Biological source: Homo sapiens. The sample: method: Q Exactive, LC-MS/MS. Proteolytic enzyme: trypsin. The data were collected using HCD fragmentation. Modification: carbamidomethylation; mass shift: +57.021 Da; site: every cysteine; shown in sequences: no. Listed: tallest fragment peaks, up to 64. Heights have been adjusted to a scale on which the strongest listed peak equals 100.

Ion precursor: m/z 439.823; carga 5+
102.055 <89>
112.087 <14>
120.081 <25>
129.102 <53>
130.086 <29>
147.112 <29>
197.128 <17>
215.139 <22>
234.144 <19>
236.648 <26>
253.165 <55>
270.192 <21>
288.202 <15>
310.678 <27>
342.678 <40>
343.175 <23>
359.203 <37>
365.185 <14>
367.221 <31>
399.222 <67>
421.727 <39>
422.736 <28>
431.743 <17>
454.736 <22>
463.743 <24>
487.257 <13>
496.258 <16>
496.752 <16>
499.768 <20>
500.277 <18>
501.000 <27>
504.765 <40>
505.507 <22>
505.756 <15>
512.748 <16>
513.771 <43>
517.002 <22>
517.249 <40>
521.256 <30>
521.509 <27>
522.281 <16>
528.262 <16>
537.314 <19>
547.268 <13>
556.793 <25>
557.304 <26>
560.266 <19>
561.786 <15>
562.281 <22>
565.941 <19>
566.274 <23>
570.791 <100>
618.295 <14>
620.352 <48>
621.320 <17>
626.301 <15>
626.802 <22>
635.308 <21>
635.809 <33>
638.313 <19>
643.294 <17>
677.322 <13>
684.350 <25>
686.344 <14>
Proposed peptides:
1. IRETGERPSNEEIM[+15.9949]RFSK, high
PTMs: oxidation on M14
Protein: Mitochondrial proton/calcium exchanger protein (LETM1, O95202)
Location: 293-310
Protein's organism: Homo sapiens
Precursor neutral mass: 2194.079 Da
Peaks accounted for:
b10²⁺ 570.79
imm E 102.06
y6²⁺ 399.22
b2-NH3 253.17
y1-H2O 129.10
y5-CH4SO 620.35
b9²⁺ 513.77
b9-H2O²⁺ 504.77
y5²⁺ 342.68
b7²⁺ 421.73
y6-CH4SO²⁺ 367.22
y1-NH3 130.09
y1 147.11
y5-CH4SO²⁺ 310.68
b5 557.30
imm F 120.08
y5 684.35
y7²⁺ 463.74
int. GER 343.18
y14³⁺+i 566.27
y7-H2O²⁺ 454.74
b10-NH3²⁺ 562.28
b11-NH3²⁺ 626.80
b2 270.19
b11²⁺ 635.31
y14³⁺ 565.94
y4 537.31
y2 234.14
b4 500.28
y7-CH4SO²⁺ 431.74
y8²⁺ 528.26
b10-H2O²⁺ 561.79
b11-H2O²⁺ 626.30
imm R-NH3 112.09
b6 686.34
y11²⁺ 677.32